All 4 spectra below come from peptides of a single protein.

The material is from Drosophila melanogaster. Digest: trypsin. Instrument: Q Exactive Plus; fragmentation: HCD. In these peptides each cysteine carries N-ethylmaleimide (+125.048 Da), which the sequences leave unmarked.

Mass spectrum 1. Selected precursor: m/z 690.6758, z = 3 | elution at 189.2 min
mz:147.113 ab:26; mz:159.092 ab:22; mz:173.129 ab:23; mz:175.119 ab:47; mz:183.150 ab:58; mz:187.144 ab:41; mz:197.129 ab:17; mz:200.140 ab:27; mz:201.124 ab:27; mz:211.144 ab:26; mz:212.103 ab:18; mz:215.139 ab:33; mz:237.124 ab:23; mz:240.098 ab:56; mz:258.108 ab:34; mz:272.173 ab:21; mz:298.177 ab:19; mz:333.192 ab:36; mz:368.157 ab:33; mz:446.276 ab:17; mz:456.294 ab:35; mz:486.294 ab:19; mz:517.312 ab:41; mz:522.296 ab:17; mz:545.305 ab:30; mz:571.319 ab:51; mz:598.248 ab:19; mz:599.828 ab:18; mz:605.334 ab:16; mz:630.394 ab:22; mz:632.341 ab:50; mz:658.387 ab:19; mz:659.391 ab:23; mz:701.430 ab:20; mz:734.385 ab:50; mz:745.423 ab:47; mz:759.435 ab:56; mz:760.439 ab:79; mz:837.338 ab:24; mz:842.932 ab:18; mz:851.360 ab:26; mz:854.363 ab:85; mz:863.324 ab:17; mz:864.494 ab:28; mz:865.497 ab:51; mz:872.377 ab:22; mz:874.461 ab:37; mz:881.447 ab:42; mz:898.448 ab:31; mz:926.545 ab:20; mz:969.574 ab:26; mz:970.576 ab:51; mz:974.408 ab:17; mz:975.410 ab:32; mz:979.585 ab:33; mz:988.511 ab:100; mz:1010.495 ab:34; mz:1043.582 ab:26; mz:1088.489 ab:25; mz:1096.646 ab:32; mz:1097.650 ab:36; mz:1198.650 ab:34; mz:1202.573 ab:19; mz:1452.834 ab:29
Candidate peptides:
1. EQQENKDPLNELDALWK 0.99
Interpreted peaks: y1 at 147.113, W immonium at 159.092, b2-H2O at 240.098, b2 at 258.108, y2 at 333.192, b3-H2O at 368.157, y3 at 446.276, y4 at 517.312, y10++ at 599.828, y5 at 632.341, y6 at 745.423, y14++ at 842.932, b7-H2O at 854.363, b7 at 872.377, y7 at 874.461, y15-NH3++ at 898.448, y8 at 988.511, y10 at 1198.650

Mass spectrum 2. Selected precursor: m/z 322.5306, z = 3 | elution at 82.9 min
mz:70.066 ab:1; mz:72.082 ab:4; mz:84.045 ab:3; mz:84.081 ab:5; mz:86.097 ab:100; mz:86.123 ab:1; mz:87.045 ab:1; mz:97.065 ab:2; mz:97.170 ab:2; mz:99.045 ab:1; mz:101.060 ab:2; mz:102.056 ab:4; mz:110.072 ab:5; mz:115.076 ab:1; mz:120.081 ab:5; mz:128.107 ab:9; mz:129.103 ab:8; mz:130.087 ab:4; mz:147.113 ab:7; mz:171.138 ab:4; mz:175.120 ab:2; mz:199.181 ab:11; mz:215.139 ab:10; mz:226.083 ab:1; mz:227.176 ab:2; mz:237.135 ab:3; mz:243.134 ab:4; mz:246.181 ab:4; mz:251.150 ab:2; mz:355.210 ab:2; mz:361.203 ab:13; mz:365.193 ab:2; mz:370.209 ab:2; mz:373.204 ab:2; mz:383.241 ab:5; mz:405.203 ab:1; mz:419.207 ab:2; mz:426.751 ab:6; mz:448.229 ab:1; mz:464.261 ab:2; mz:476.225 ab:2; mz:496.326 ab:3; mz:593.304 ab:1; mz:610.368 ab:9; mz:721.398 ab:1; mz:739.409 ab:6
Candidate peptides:
1. LLENLHVK 0.99
Interpreted peaks: V immonium at 72.082, E-H2O immonium at 84.045, K-NH3 immonium at 84.081, L/I immonium at 86.097, E immonium at 102.056, H immonium at 110.072, y1-H2O at 129.103, y1-NH3 at 130.087, y1 at 147.113, a2 at 199.181, int(LE-CO) at 215.139, b2 at 227.176, int(HV) at 237.135, int(LE) at 243.134, y2 at 246.181, int(LH) at 251.150, y6-H2O++ at 361.203, int(NLH) at 365.193, y6++ at 370.209, y3 at 383.241, y7++ at 426.751, int(NLHV) at 464.261, y4 at 496.326, y5 at 610.368, y6-H2O at 721.398, y6 at 739.409

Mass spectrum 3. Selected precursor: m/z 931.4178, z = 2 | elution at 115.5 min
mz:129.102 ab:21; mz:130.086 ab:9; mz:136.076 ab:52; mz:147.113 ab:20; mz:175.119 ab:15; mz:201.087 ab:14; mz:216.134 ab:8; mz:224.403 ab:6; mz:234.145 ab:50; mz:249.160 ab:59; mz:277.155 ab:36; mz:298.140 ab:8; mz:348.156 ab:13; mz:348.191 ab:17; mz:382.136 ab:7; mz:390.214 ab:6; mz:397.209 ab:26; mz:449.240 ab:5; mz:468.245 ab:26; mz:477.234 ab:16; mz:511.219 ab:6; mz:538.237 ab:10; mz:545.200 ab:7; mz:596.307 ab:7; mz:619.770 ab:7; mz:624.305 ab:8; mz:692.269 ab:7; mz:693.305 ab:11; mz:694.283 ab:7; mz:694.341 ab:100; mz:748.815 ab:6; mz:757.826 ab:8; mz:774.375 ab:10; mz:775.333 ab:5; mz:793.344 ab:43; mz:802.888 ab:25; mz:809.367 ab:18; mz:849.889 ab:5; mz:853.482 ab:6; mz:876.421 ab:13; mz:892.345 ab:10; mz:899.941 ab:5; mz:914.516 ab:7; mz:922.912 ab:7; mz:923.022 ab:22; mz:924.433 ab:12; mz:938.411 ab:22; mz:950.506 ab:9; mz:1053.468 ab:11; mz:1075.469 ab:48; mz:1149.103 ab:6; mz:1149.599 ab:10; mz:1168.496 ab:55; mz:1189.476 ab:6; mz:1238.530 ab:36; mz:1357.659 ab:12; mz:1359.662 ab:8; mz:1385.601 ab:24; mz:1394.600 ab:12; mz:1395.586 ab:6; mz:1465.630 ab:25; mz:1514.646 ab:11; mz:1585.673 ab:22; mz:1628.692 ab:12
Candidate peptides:
1. YIAEFYHEDPEAYSK 0.99
Interpreted peaks: y1-H2O at 129.102, y1-NH3 at 130.086, Y immonium at 136.076, y1 at 147.113, int(AE) at 201.087, y2-H2O at 216.134, y2 at 234.145, a2 at 249.160, b2 at 277.155, int(PEA) at 298.140, int(AEF) at 348.156, b3 at 348.191, int(HED) at 382.136, y3 at 397.209, a4 at 449.240, y4 at 468.245, b4 at 477.234, int(AEFY) at 511.219, y9++ at 538.237, int(YHED) at 545.200, a5 at 596.307, y10++ at 619.770, b5 at 624.305, y11++ at 693.305, y6 at 694.341, y12-H2O++ at 748.815, y12++ at 757.826, y13++ at 793.344, y7 at 809.367, y14++ at 849.889, precursor-NH3++ at 922.912, b7 at 924.433, y8 at 938.411, b8 at 1053.468, y9 at 1075.469, b9 at 1168.496, y10 at 1238.530, y11 at 1385.601, b11 at 1394.600, b12 at 1465.630, y12 at 1514.646, y13 at 1585.673, b13 at 1628.692

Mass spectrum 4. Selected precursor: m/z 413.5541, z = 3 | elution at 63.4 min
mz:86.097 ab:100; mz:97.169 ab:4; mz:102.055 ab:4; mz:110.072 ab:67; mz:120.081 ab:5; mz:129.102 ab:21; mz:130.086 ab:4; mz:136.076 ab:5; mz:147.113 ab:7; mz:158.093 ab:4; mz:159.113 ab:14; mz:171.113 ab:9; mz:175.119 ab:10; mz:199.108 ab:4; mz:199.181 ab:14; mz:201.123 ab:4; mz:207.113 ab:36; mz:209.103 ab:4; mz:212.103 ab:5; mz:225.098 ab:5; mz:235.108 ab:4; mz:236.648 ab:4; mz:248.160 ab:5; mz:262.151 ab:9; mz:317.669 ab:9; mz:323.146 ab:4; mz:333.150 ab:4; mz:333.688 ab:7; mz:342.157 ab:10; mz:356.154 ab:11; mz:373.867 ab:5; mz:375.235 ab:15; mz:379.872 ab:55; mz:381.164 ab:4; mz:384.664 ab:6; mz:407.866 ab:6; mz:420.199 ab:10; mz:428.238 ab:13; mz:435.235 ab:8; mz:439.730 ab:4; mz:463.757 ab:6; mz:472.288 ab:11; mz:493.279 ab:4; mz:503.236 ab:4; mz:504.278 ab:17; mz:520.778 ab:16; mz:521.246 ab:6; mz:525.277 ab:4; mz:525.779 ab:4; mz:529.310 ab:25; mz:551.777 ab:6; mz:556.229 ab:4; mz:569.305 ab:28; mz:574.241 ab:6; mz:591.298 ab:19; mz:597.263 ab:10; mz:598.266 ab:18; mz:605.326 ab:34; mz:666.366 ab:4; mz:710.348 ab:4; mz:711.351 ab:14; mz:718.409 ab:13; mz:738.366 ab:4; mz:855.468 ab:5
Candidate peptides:
1. TPNAHITELSR 0.99
Interpreted peaks: L/I immonium at 86.097, E immonium at 102.055, H immonium at 110.072, y1-NH3 at 158.093, a2 at 171.113, y1 at 175.119, b2 at 199.108, int(LS) at 201.123, int(AH) at 209.103, int(PN) at 212.103, y2 at 262.151, b6++ at 317.669, int(NAH) at 323.146, y3 at 375.235, y10+++ at 379.872, int(PNAH) at 420.199, y7++ at 428.238, y8++ at 463.757, b5-H2O at 503.236, y4 at 504.278, y9++ at 520.778, b5 at 521.246, y10++ at 569.305, y5 at 605.326, y6 at 718.409, y7 at 855.468

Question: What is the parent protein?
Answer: SD03094p (mop, Q960G3).